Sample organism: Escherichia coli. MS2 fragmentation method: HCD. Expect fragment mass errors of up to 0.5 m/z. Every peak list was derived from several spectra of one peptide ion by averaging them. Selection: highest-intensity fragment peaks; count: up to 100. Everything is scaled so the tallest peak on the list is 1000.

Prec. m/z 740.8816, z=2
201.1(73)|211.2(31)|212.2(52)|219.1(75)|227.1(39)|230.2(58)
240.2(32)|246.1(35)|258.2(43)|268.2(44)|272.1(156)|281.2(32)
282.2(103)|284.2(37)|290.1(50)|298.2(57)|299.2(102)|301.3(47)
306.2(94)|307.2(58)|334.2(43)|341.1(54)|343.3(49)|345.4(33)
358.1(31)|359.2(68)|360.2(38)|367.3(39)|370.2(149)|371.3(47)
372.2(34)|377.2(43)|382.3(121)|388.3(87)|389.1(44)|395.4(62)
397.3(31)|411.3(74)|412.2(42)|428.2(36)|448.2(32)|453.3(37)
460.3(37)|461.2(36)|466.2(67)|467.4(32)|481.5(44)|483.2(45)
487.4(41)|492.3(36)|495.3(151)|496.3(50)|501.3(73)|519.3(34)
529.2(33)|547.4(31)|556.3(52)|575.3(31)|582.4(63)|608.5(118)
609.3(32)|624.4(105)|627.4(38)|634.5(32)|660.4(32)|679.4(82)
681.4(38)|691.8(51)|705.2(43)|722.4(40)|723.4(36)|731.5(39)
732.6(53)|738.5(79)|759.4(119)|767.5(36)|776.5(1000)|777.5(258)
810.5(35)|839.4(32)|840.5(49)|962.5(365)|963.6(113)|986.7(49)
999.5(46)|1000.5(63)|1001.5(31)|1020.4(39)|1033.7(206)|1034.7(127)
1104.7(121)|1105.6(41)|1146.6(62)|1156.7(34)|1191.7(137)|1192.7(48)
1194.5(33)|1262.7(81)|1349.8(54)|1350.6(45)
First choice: MSASAAWPALL[Label:13C(6)]NDK (confidence 0.99)
PTMs: a heavy SILAC label on L11
Calculated mass: 1479.7487 Da
Bond coverage: 11 of 13
Matched peaks: 776.5 y7, 962.5 y8, 777.5 y7 M+1, 1033.7 y9, 272.1 b3-H2O, 495.3 y4, 1191.7 y11, 1034.7 y9 M+1, 1104.7 y10, 759.4 y7-NH3, 608.5 y5, 963.6 y8 M+1, 679.4 y6, 1262.7 y12, 219.1 b2, 501.3 b6-H2O, 201.1 b2-H2O, 1349.8 y13, 496.3 y4 M+1, 290.1 b3, 1192.7 y11 M+1, 1350.6 y13 M+1, 377.2 b4, 705.2 b7, 1105.6 b11, 519.3 b6, 448.2 b5